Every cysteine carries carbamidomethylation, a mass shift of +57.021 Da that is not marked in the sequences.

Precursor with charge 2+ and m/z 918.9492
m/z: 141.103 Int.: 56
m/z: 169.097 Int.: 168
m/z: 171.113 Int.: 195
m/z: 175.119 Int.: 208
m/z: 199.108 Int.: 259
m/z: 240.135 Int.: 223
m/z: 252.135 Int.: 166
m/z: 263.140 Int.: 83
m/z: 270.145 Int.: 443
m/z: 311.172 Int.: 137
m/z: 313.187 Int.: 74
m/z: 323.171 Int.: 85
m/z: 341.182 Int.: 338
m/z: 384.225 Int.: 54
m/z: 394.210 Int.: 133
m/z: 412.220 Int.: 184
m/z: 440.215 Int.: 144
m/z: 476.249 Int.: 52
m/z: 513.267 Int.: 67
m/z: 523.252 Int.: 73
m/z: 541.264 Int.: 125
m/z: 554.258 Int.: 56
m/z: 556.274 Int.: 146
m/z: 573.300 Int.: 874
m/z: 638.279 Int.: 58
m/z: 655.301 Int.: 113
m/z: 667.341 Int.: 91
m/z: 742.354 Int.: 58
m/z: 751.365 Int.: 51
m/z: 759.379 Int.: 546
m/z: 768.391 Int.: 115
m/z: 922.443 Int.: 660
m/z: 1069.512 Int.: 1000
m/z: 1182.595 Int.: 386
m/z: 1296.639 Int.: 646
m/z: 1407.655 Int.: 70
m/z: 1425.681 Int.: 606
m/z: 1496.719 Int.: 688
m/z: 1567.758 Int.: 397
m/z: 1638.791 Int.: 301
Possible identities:
#1 TPAAAENLFYWPATER (99%)
PTMs: none; Elemental formula: C85H121N21O25; Intensity explained: 98%; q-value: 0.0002; Protein match: Secreted protein (SRIMR7_38475, A0ABY3ZCP7); Location: 427-442; Organism: Streptomyces rimosus; Order taken from the database: T1-P2, A13-E15
Explained peaks:
| m/z | ion |
|---|---|
| 175.12 | y1 |
| 476.25 | y4 |
| 573.30 | y5 |
| 759.38 | y6 |
| 922.44 | y7 |
| 1069.51 | y8 |
| 1182.60 | y9 |
| 1296.64 | y10 |
| 1425.68 | y11 |
| 1496.72 | y12 |
| 1567.76 | y13 |
| 1638.79 | y14 |
| 199.11 | b2 |
| 270.15 | b3 |
| 341.18 | b4 |
| 412.22 | b5 |
| 541.26 | b6 |
| 655.30 | b7 |
| 768.39 | b8 |
| 556.27 | y5-NH3 |
| 742.35 | y6-NH3 |
| 252.14 | b3-H2O |
| 323.17 | b4-H2O |
| 394.21 | b5-H2O |
| 523.25 | b6-H2O |
| 638.28 | b7-NH3 |
| 751.37 | b8-NH3 |
| 171.11 | a2 |
| 313.19 | a4 |
| 384.23 | a5 |
| 513.27 | a6 |
| 141.10 | int(PA-CO) |
| 169.10 | int(PA) |
| 240.14 | int(PAA) |
| 311.17 | int(PAAA) |
| 440.22 | int(PAAAE) |
| 554.26 | int(PAAAEN) |

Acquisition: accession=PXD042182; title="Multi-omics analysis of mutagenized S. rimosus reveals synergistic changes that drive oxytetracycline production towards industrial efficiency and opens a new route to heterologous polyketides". Sample origin: Streptomyces rimosus subsp. rimosus. Conditions of this sample: material: cells. Enzyme: trypsin. Instrument of acquisition: Q Exactive HF. Processing: isotope clusters collapsed and converted to charge 1; other peaks left as measured.